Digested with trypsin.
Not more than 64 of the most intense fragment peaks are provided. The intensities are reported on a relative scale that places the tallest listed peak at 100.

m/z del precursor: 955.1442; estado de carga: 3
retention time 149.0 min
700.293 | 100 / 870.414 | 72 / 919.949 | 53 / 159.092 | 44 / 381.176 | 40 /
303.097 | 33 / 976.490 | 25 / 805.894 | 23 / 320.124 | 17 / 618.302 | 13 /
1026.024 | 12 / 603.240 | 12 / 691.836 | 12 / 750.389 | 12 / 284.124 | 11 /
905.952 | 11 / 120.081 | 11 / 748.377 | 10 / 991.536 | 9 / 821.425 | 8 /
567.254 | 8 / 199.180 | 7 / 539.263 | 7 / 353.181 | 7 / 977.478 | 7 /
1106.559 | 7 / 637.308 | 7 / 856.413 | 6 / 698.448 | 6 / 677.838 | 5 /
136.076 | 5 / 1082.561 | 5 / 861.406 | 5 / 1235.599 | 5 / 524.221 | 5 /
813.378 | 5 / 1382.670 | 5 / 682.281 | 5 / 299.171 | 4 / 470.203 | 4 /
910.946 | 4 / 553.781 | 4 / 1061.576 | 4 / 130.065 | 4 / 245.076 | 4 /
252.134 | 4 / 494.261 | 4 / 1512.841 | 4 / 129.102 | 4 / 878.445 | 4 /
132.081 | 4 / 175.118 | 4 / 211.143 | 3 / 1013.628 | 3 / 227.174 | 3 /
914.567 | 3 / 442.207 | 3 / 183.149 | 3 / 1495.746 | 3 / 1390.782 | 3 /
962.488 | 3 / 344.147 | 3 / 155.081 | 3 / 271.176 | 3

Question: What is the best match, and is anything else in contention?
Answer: DRHDLIAGIDEFLDEVIVLPPGEWD
Confidence: very high
Alternatives: none

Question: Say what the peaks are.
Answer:
mz,ion
120.081,immonium F
155.081,PG internal
159.092,immonium W
183.149,LP-CO internal
199.180,LI-CO internal
211.143,LP internal
227.174,LI internal
245.076,DE internal
252.134,PPG internal
284.124,PGE internal
320.124,y2
344.147,DEV internal
381.176,PPGE internal
470.203,PGEW internal
524.221,b4
553.781,b10²⁺
567.254,PPGEW internal
603.240,y5
618.302,b11²⁺
637.308,b5
682.281,y6-H2O
691.836,b12²⁺
700.293,y6
748.377,b13²⁺
750.389,b6
805.894,b14²⁺
813.378,y7
821.425,b7
870.414,b15²⁺
878.445,b8
910.946,b16-H2O²⁺
919.949,b16²⁺
976.490,b17²⁺
991.536,b9
1026.024,b18²⁺
1082.561,b19²⁺
1106.559,b10
1235.599,b11
1382.670,b12
1495.746,b13

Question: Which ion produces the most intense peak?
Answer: That peak, m/z 700.293, is y6: the last 6 residues (PPGEWD), charge 1+.

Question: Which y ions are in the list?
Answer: y2, y5, y6 and y7.